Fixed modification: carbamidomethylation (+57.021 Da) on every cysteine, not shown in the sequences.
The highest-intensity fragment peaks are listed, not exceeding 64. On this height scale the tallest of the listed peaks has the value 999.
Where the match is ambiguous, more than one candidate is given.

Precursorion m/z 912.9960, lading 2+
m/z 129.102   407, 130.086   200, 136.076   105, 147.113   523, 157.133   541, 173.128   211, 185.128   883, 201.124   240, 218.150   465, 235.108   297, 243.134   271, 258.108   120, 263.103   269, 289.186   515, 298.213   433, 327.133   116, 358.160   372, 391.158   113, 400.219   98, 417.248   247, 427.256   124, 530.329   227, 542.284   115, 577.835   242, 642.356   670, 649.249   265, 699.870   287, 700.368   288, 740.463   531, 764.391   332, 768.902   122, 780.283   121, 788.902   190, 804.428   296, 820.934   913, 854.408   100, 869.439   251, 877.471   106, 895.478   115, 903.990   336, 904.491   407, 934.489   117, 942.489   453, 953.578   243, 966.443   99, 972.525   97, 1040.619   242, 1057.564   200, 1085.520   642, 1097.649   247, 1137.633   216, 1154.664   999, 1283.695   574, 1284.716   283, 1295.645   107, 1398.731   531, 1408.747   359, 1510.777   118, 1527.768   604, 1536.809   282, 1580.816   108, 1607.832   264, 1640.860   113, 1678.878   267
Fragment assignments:
| m/z | ion |
|---|---|
| 129.102 | y1-H2O |
| 130.086 | y1-NH3 |
| 147.113 | y1 |
| 157.133 | a2 |
| 185.128 | b2 |
| 201.124 | y2-NH3 |
| 218.150 | y2 |
| 243.134 | int. LE |
| 289.186 | y3 |
| 298.213 | b3 |
| 358.160 | int. LED |
| 400.219 | y4-NH3 |
| 417.248 | y4 |
| 427.256 | b4 |
| 530.329 | y5 |
| 542.284 | b5 |
| 577.835 | y12^2+ |
| 642.356 | y13^2+ |
| 699.870 | y14^2+ |
| 700.368 | y14^2+ isotope |
| 740.463 | y7 |
| 764.391 | y15^2+ |
| 768.902 | b15^2+ |
| 804.428 | b16^2+ |
| 820.934 | y16^2+ |
| 877.471 | y17^2+ |
| 903.990 | p-H2O^2+ |
| 904.491 | p-NH3^2+ |
| 953.578 | y9 |
| 1040.619 | y10 |
| 1085.520 | b11 |
| 1097.649 | y11 |
| 1137.633 | y12-NH3 |
| 1154.664 | y12 |
| 1283.695 | y13 |
| 1295.645 | b13 |
| 1398.731 | y14 |
| 1408.747 | b14 |
| 1527.768 | y15 |
| 1536.809 | b15 |
| 1607.832 | b16 |
| 1640.860 | y16 |
| 1678.878 | b17 |
Peptide candidates:
1) ALLEDEGGSGRPLLQAAK, confident, 99%
Theoretical neutral mass: 1823.9741 Da
Share of listed intensity explained: 81%
Protein match: Talin-1 (TLN1, Q9Y490)
Protein positions: 596-613
Precursor neutral mass: 1823.977 Da
Order taken from the database: G10-R11, P12-L13

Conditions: Sample: Homo sapiens. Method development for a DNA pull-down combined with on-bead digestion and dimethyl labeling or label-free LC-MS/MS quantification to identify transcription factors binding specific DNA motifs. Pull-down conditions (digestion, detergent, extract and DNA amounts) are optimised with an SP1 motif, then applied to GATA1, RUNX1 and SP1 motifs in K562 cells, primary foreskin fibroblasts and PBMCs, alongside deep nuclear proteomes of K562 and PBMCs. Sample details: material: peripheral blood mononuclear cell nuclear extract; treatment: none (nuclear proteome); extract: nuclear extract, FASP digest; method: label-free, UPS2 spike-in. Peptide fragmentation: HCD.